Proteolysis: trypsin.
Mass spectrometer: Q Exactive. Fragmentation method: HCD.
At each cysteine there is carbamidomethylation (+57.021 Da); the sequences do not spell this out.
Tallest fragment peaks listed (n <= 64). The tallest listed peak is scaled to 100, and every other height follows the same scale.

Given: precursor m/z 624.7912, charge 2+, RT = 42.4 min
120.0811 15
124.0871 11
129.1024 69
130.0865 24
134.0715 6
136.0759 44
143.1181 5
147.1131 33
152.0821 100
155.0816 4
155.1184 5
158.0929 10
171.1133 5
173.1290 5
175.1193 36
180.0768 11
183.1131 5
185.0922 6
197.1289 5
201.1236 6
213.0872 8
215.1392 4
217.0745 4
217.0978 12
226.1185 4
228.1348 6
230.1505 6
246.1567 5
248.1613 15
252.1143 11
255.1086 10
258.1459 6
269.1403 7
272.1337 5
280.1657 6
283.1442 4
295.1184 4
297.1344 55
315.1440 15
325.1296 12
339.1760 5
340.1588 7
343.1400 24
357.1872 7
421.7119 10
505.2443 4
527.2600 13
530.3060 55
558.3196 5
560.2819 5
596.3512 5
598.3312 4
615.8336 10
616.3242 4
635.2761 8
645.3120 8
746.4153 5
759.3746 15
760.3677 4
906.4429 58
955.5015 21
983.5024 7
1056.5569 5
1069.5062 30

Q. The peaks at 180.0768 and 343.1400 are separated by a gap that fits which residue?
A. Taking the difference yields 163.0632, in agreement with tyrosine (Y), residue mass 163.0633.

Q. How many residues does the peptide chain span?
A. Residue count: 10.

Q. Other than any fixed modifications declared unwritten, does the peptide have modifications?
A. Yes, the following: acetylation on the N-terminus.

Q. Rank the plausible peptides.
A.
- [Acetyl]-HYFNDGVQAR	85%

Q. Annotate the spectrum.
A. {"175.1193": "y1 +R", "246.1567": "y2 +A", "530.3060": "y5 +GVQ", "759.3746": "y7 +ND", "906.4429": "y8 +F", "1069.5062": "y9 +Y", "180.0768": "b1 +[Acetyl]-H", "343.1400": "b2 +Y", "158.0929": "y1-17", "357.1872": "y3-17", "325.1296": "b2-18", "152.0821": "a1", "315.1440": "a2", "228.1348": "int. VQ", "120.0811": "imm F", "136.0759": "imm Y"}

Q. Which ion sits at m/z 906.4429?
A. At m/z 906.4429 the ion is y8, which denotes the last 8 residues (FNDGVQAR), charge 1+.

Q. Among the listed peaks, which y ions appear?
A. y1, y2, y5, y7, y8 and y9.

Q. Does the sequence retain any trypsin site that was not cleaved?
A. The peptide contains none.